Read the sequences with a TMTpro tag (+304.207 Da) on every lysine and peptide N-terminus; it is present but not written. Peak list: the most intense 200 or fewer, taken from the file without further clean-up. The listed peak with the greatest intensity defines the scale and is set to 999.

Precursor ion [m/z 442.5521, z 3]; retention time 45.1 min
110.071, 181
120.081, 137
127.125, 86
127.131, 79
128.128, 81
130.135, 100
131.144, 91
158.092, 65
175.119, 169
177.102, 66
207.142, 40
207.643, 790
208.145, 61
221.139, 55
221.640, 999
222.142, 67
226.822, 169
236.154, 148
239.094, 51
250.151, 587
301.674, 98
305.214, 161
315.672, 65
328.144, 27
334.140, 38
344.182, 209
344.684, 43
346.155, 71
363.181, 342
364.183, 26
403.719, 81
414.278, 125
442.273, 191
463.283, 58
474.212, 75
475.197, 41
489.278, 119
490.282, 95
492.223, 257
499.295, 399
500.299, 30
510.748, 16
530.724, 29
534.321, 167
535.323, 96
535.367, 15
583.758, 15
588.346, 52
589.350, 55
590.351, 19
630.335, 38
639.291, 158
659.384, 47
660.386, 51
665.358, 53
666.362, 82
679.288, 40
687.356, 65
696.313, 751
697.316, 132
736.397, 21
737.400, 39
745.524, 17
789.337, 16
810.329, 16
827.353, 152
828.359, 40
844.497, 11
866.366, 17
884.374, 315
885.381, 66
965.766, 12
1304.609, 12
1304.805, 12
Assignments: 175.119 is y(1), 363.181 is y(3), 492.223 is y(4), 639.291 is y(5), 696.313 is y(6), 827.353 is y(7), 884.374 is y(8), 221.640 is b(1) 2+, 499.295 is b(2), 250.151 is b(2) 2+, 630.335 is b(3), 315.672 is b(3) 2+, 687.356 is b(4), 344.182 is b(4) 2+, 510.748 is b(7) 2+, 158.092 is y(1)-NH3, 346.155 is y(3)-NH3, 474.212 is y(4)-H2O, 475.197 is y(4)-NH3, 679.288 is y(6)-NH3, 810.329 is y(7)-NH3, 866.366 is y(8)-H2O, 414.278 is a(1), 334.140 is int GFE, 110.071 is H immonium, 120.081 is F immonium, 305.214 is intact tag, 127.125 is reporter, 127.131 is reporter, 128.128 is reporter, 130.135 is reporter, 131.144 is reporter, 222.142 is b(1) 2+ isotope, 344.684 is b(4) 2+ isotope, 364.183 is y(3) isotope, 500.299 is b(2) isotope, 697.316 is y(6) isotope, 828.359 is y(7) isotope, 885.381 is y(8) isotope
Proposed sequence: HGMGFEGMR [99%]
Modifications: only the fixed ones
Elemental formula: C50[13C]7H89N15[15N]2O15S2
Mass error: +0.3 ppm
Matched intensity: 69%

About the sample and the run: Proteins were cut into peptides with trypsin. MS used: Orbitrap Fusion Lumos.